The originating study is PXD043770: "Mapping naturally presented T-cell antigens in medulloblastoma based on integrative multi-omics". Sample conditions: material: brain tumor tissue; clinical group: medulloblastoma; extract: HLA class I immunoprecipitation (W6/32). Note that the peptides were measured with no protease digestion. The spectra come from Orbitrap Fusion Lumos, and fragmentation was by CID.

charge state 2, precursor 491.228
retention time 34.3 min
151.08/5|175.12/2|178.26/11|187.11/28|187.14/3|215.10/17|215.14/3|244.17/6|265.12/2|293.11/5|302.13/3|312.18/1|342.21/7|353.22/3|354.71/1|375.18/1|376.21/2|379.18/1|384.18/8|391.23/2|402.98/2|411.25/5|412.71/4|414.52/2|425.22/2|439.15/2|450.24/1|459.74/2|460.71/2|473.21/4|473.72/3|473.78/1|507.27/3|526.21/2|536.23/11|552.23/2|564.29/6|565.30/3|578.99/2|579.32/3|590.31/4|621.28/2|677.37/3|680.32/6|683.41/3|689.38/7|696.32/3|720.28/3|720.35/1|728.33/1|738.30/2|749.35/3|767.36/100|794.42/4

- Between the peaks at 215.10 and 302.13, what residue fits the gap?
  The distance between the peaks is 87.03, which fits the residue mass of serine (S), 87.03.

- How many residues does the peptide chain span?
  Residues: 9.

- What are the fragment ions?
  - 187.11: a2
- 215.10: b2
- 244.17: y2
- 302.13: b3
- 375.18: y7-18^2
- 384.18: y7^2
- 391.23: y3
- 565.30: y5
- 680.32: y6
- 720.28: b7-18
- 738.30: b7
- 749.35: y7-18
- 767.36: y7

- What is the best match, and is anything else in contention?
  DVSDSSFPK, 99%

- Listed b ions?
  b2, b3 and b7.